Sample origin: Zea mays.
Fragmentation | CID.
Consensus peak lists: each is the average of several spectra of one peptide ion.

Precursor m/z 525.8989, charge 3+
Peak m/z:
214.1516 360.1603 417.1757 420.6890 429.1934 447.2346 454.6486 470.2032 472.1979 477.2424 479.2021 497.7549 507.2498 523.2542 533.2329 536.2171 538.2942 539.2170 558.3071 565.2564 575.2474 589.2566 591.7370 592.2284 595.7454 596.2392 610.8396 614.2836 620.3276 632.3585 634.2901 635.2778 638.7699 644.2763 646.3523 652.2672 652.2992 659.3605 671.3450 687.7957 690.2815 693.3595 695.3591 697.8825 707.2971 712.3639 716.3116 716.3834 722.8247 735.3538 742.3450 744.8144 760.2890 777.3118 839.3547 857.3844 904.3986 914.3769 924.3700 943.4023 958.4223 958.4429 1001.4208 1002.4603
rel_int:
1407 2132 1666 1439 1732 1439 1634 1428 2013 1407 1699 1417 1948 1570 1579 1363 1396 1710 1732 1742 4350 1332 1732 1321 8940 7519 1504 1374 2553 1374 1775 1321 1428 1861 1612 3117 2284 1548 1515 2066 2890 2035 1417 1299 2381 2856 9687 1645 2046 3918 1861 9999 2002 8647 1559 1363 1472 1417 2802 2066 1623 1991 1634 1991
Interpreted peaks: {"744.8144": "y14^2", "716.3116": "y13^2", "595.7454": "y10^2", "777.3118": "y7", "596.2392": "y10^2 iso1", "575.2474": "y5", "652.2672": "y11^2", "690.2815": "y6", "924.3700": "y8", "707.2971": "y13-18^2", "652.2992": "b7", "360.1603": "y3", "687.7957": "y12^2", "760.2890": "y7-17", "634.2901": "b7-18", "1001.4208": "b10", "523.2542": "b6", "470.2032": "y4-18"}
Candidates:
1. SGGAIHEFSDSQFGH (prob. 0.99)
Calculated mass: 1574.6750 Da
Bond coverage: 11 of 14
Residues the ladder does not order: S11-Q12, F13-H15